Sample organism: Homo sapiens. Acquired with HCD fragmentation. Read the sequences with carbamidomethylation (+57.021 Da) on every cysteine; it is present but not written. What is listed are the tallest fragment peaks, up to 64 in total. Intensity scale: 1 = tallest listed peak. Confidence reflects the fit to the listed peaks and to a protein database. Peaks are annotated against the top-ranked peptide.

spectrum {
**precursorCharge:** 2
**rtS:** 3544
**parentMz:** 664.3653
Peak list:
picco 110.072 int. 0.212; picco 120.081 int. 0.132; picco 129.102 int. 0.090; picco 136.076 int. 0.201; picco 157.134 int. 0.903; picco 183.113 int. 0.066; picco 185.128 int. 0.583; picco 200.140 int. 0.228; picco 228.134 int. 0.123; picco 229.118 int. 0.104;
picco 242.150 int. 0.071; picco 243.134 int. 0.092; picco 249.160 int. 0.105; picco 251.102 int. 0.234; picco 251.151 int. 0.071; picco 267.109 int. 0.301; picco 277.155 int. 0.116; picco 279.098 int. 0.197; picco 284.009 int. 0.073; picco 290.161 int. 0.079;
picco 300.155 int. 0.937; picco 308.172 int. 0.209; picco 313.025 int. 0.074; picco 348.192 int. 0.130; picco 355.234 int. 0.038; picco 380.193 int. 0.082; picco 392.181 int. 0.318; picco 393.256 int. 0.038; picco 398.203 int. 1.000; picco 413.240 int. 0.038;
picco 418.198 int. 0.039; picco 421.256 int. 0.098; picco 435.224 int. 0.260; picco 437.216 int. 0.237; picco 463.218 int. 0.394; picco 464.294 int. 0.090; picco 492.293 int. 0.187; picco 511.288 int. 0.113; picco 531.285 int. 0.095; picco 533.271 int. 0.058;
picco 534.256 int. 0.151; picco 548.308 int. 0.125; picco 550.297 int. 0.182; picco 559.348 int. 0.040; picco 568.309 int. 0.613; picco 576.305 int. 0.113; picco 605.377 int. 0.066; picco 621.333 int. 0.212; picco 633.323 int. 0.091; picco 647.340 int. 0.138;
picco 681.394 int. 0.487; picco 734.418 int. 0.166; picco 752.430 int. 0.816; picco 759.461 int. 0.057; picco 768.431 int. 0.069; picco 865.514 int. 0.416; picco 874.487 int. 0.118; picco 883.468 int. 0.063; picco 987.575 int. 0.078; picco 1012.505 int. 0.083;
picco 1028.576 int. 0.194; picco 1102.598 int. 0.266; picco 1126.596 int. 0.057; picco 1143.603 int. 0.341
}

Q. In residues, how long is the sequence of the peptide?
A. 12 residues.

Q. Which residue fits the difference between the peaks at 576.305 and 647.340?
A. The peaks are 71.035 apart, matching alanine (A) with residue mass 71.037.

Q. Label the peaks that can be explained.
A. 398.203: y3+ +HEL | 511.288: y4+ +I | 568.309: y5+ +G | 681.394: y6+ +I | 752.430: y7+ +A | 865.514: y8+ +L | 1028.576: y9+ +Y | 1143.603: y10+ +D | 185.128: b2+ +AL | 300.155: b3+ +D | 463.218: b4+ +Y | 576.305: b5+ +L | 647.340: b6+ +A | 243.134: y2-H2O+ | 380.193: y3-H2O+ | 550.297: y5-H2O+ | 734.418: y7-H2O+ | 157.134: a2+ | 435.224: a4+ | 548.308: a5+ | 229.118: internal LD | 242.150: internal AIG | 249.160: internal YL-CO | 251.102: internal DY-CO | 251.151: internal IH | 267.109: internal HE | 277.155: internal YL | 279.098: internal DY | 308.172: internal GIH | 348.192: internal YLA | 355.234: internal LAIG | 392.181: internal LDY | 421.256: internal IGIH | 437.216: internal GIHE | 110.072: immonium H | 136.076: immonium Y

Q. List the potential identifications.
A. ALDYLAIGIHEL (very high, 99%)

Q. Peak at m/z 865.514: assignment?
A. Peak at m/z 865.514, assigned y8+: the last 8 residues (LAIGIHEL), charge 1+.